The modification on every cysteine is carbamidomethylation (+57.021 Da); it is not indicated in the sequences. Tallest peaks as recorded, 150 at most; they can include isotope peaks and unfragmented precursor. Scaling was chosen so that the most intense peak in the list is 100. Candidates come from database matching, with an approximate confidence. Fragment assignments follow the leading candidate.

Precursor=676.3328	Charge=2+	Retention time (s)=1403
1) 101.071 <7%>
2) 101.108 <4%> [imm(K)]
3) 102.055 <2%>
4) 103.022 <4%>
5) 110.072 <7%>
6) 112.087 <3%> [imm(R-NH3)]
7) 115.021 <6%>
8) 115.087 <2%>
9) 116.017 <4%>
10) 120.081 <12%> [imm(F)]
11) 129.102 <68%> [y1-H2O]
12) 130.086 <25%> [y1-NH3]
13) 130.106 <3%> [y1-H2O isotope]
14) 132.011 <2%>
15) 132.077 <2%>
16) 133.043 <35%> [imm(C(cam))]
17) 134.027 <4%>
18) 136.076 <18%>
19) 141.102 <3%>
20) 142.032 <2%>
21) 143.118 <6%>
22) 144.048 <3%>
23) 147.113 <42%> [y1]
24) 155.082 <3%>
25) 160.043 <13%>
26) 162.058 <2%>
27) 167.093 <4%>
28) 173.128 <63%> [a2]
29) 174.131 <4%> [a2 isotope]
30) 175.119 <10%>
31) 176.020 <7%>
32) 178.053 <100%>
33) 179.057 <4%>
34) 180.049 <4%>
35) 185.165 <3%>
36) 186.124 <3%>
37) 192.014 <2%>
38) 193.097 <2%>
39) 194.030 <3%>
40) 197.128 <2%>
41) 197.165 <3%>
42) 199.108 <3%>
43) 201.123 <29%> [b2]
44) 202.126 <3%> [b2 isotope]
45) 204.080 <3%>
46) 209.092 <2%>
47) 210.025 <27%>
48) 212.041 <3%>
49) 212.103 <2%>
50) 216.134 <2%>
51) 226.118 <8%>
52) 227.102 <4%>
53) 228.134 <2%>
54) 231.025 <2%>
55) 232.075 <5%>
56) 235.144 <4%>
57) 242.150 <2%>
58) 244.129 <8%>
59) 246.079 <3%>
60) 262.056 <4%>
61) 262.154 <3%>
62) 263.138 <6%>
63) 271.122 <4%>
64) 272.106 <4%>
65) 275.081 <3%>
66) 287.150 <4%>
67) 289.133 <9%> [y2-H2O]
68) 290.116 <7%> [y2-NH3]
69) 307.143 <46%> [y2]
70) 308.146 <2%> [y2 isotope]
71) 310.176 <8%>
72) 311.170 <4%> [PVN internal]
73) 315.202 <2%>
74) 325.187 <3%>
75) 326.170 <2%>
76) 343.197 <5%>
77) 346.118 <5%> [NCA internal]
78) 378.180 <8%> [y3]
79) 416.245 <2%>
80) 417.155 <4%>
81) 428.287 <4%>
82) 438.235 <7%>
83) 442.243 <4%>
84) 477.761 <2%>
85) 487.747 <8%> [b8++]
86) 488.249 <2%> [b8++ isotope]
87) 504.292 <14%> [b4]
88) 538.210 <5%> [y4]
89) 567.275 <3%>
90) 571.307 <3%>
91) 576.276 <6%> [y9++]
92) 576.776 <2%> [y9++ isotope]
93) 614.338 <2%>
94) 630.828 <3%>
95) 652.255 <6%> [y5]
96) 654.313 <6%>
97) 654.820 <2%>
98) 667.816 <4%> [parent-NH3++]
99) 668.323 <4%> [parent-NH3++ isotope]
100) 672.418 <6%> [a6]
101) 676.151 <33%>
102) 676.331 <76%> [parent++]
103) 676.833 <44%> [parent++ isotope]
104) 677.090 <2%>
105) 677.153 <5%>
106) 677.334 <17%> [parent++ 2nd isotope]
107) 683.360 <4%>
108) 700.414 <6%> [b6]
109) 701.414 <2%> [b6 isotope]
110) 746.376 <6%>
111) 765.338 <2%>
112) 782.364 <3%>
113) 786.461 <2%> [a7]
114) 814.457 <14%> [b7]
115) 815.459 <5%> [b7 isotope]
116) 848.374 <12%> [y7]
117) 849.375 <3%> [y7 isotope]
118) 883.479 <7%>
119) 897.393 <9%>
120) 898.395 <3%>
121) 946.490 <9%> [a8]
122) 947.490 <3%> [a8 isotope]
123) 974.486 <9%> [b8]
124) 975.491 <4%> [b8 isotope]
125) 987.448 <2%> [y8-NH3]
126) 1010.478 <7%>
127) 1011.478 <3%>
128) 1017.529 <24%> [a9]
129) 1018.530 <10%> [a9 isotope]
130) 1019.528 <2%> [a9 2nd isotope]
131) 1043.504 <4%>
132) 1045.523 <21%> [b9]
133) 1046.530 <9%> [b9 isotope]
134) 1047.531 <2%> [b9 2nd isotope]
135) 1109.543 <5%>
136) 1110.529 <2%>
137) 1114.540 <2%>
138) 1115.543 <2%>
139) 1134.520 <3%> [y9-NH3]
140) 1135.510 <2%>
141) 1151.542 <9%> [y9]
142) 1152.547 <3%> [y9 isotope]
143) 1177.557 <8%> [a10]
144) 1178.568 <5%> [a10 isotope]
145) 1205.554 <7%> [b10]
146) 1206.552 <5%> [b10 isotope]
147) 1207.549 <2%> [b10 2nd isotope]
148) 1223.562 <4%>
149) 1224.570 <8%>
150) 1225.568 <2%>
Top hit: TVFRPVNCACK, probability 0.99
Modified residues: only the fixed ones; Elemental formula: C57H94N18O16S2; Calculated mass: 1350.6537 Da; Intensity explained: 59%; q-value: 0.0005; Taxon: Macrostomum lignano; Neutral mass: 1350.651 Da

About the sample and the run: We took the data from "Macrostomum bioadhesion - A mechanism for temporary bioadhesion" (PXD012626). Source organism: Macrostomum lignano. Sample details: strain: DV1; material: adhesive footprints. Enzyme used for proteolysis: trypsin. MS2 spectra: HCD, acquired on Q Exactive.